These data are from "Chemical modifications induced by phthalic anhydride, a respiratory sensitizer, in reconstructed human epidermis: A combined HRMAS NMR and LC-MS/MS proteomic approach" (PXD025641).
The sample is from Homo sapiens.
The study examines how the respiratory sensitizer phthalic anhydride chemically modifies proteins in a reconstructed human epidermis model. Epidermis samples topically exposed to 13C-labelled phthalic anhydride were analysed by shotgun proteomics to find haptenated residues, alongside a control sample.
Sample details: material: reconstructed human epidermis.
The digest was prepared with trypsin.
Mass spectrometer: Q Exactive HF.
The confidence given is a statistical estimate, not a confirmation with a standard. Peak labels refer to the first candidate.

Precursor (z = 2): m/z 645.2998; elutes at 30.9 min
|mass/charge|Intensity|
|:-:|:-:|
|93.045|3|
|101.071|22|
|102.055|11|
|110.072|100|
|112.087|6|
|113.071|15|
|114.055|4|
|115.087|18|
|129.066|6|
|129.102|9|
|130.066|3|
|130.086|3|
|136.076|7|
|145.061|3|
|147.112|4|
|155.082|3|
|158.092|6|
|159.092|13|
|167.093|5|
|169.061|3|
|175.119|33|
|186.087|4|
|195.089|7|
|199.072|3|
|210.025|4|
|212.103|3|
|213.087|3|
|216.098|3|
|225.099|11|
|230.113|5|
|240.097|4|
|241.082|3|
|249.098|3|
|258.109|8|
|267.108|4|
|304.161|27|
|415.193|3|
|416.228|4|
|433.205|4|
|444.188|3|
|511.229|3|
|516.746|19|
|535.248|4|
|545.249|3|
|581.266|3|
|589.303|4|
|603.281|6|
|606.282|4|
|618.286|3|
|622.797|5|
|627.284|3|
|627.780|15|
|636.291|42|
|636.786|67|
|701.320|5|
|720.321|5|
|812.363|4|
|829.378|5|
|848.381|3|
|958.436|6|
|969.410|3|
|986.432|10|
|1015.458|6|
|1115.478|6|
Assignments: 175.119 -> y1+ +R; 304.161 -> y2+ +E; 433.205 -> y3+ +E; 589.303 -> y4+ +R; 516.746 -> y7++ +WQE; 581.266 -> y8++ +E; 258.109 -> b2+ +QE; 444.188 -> b3+ +W; 986.432 -> b7+; 1115.478 -> b8+ +E; 158.092 -> y1-NH3+; 415.193 -> y3-H2O+; 701.320 -> y5-NH3+; 829.378 -> y6-NH3+; 1015.458 -> y7-NH3+; 240.097 -> b2-H2O+; 241.082 -> b2-NH3+; 969.410 -> b7-NH3+; 101.071 -> a1+; 230.113 -> a2+; 958.436 -> a7+; 636.291 -> prec-H2O++; 636.786 -> prec-NH3++; 102.055 -> Imm-E; 112.087 -> Imm-R-NH3; 159.092 -> Imm-W
Suggested sequence: QEWQEREER (0.99)
Chemical formula: C53H80N18O20; Theoretical neutral mass: 1288.5796 Da; Mass error: +4.2 ppm; Intensity explained: 53%; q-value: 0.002; Protein match: Trichohyalin (TCHH, Q07283); Protein positions: 178-186; Protein's organism: Homo sapiens; Measured neutral mass: 1288.585 Da; Order taken from the database: Q4-E5